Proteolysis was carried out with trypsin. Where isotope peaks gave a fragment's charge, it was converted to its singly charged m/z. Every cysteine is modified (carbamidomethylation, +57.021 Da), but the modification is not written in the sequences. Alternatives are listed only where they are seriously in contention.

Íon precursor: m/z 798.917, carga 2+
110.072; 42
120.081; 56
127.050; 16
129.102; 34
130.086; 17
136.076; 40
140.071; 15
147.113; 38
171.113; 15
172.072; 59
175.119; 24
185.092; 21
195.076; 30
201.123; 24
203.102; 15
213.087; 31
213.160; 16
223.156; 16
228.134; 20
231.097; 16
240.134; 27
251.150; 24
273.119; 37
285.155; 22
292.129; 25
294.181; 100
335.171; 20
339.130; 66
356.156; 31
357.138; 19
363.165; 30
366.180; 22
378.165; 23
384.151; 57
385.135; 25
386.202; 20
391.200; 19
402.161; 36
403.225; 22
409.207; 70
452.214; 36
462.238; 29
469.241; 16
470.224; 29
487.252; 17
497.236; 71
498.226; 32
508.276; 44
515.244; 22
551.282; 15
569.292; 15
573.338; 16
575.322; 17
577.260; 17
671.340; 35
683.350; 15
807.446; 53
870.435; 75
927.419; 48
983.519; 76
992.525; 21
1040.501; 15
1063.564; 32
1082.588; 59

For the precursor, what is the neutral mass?
First m/z − 1.00728, then × 2: 1595.819 Da.

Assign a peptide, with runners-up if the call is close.
ETGNIVIAGAYVDFK, high, 99%

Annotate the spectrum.
y1 147.113, y2 294.181, y3 409.207, y4 508.276, y5 671.340, y8 870.435, y9 983.519, y10 1082.588, b2 231.097, b4 402.161, b5 515.244, y1-H2O 129.102, y1-NH3 130.086, y3-H2O 391.200, b2-H2O 213.087, b4-H2O 384.151, b4-NH3 385.135, b5-H2O 497.236, a2 203.102, a5 487.252, int. GN 172.072, int. IV 213.160, int. NI 228.134, int. TGN 273.119, int. GNI 285.155, int. GAY 292.129, int. AGAY 363.165, int. YVD 378.165, int. TGNI 386.202, Imm-F 120.081, Imm-Y 136.076

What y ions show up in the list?
y1, y2, y3, y4, y5, y8, y9 and y10.

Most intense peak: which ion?
You are looking at y2 at m/z 294.181, which corresponds to the last 2 residues (FK), charge 1+.

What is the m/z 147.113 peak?
The signal at m/z 147.113 corresponds to y1, namely the last residue (K), charge 1+.